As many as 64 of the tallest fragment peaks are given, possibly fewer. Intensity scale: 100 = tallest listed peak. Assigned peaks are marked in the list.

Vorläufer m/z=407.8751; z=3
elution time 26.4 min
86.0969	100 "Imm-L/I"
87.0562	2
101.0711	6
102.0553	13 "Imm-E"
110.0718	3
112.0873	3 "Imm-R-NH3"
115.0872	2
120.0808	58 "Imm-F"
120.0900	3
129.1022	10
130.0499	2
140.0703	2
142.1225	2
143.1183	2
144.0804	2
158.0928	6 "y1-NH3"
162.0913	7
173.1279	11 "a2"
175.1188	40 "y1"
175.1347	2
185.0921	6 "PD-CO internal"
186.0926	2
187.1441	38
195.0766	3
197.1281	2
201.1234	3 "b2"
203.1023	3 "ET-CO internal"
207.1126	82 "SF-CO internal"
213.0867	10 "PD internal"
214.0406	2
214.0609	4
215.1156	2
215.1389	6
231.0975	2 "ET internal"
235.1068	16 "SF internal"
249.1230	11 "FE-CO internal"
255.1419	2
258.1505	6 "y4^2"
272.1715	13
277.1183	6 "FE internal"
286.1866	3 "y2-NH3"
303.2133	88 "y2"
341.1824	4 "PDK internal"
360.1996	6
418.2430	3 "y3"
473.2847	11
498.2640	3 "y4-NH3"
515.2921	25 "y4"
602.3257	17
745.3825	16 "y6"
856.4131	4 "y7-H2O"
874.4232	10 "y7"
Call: ISFETEPDKR
Assignment confidence: 0.99
Modifications: none
Elemental formula: C53H84N14O19
Precursor mass error: -0.2 ppm
Share of listed intensity explained: 78%
Bond coverage: 7 of 9
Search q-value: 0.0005
Observed mass: 1220.603 Da
Stretches of unproven order: I1-S2, T5-E6

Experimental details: Sample origin: Hyphomicrobium sp. MC8b. Recorded for this sample: strain: MC8b; material: cells; medium: mineral minimal medium; time: exponential phase; genome: PRJEB40967. Peptides were generated by digestion with trypsin. Spectra from Q Exactive HF.